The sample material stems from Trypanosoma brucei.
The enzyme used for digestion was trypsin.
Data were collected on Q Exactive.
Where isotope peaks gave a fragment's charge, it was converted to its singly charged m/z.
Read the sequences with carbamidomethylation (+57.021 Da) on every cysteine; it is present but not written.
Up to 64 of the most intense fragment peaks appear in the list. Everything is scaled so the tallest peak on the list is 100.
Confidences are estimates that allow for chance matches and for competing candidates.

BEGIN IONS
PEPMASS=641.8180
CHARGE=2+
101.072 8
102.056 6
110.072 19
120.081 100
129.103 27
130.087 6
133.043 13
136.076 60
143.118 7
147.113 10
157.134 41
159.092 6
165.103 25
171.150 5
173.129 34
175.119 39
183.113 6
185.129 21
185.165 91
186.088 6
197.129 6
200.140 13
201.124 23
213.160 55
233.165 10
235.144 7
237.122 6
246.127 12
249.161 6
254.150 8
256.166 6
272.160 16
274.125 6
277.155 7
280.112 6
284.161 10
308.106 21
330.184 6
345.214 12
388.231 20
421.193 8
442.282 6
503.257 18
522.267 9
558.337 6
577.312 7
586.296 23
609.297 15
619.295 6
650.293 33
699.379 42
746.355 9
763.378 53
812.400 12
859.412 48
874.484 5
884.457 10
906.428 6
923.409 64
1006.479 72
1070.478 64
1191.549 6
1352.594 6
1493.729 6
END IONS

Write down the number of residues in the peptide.
It contains 10 residues.

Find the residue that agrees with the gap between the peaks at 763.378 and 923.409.
Between the peaks lies a gap of 160.031, matching cysteine (C) with carbamidomethylation, for which the residue mass is 160.031.

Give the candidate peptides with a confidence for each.
VLFCLM(ox)DNVR - 99%

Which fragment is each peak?
- y1, 175.119
- y3, 388.231
- y4, 503.257
- y5, 650.293
- y6, 763.378
- y7, 923.409
- y8, 1070.478
- b2, 213.160
- y5-CH4SO, 586.296
- y6-CH4SO, 699.379
- y6-NH3, 746.355
- y7-CH4SO, 859.412
- y8-CH4SO, 1006.479
- a2, 185.165
- int. FC-CO, 280.112
- int. FC, 308.106
- int. LFC, 421.193
- immonium F, 120.081
- immonium C(cam), 133.043